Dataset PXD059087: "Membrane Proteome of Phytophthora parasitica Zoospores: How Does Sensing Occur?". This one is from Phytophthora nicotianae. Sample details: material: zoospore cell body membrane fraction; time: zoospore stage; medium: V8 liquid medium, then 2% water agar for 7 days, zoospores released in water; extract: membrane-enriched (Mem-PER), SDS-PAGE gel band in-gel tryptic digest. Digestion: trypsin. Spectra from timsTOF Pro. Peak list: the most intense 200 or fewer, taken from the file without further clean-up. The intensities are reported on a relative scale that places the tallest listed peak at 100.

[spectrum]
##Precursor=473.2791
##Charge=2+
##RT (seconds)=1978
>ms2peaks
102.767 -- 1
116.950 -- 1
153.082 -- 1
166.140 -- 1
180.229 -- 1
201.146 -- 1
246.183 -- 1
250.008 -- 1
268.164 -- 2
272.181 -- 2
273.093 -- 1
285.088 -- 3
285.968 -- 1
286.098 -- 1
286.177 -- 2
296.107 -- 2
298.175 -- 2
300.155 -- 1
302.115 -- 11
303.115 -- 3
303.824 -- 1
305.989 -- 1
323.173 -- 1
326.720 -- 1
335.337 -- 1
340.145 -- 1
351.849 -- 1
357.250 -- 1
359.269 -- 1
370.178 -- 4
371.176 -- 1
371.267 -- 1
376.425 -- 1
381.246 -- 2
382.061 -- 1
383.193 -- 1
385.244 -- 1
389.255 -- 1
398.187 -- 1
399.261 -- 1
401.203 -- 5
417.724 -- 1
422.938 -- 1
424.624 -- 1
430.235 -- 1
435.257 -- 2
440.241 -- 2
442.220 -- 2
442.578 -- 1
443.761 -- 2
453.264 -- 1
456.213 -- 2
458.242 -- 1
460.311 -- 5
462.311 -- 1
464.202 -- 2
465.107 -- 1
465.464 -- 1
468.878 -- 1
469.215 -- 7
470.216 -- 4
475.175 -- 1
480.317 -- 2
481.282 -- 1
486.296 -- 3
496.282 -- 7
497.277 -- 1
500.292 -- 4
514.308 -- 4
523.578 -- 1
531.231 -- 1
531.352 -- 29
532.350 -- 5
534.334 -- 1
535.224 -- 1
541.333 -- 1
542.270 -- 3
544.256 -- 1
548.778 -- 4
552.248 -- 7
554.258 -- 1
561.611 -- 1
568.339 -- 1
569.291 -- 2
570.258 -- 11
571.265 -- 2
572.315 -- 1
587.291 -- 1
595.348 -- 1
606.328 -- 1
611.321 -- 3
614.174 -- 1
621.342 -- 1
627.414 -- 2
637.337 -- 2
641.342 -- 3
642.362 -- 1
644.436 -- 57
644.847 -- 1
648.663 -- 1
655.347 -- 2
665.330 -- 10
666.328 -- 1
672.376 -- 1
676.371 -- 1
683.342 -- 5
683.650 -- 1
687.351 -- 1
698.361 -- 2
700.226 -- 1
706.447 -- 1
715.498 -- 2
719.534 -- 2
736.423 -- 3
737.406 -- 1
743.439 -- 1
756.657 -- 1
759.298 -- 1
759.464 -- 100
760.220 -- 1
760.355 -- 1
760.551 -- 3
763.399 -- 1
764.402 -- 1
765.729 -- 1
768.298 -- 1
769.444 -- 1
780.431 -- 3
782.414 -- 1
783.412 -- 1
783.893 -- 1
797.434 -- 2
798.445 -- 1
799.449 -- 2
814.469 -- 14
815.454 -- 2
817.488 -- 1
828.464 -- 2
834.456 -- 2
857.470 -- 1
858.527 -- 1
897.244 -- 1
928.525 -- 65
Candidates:
#1 WDIATLVK: good
Mods: none
Calculated monoisotopic mass: 944.5331 Da
Mass error: +11.1 ppm
Bonds covered: 7 of 7
Fragment assignments:
ion	m/z
y7	759.464
y6	644.436
y5	531.352
b2	302.115
y4	460.311
int. DIAT	401.203
b2 isotope	303.115
y6-NH3	627.414
b7	799.449
int. IAT	286.177
int. ATLV	385.244
y2	246.183
int. DIA	300.155
int. IATL	399.261
b5	587.291
y3	359.269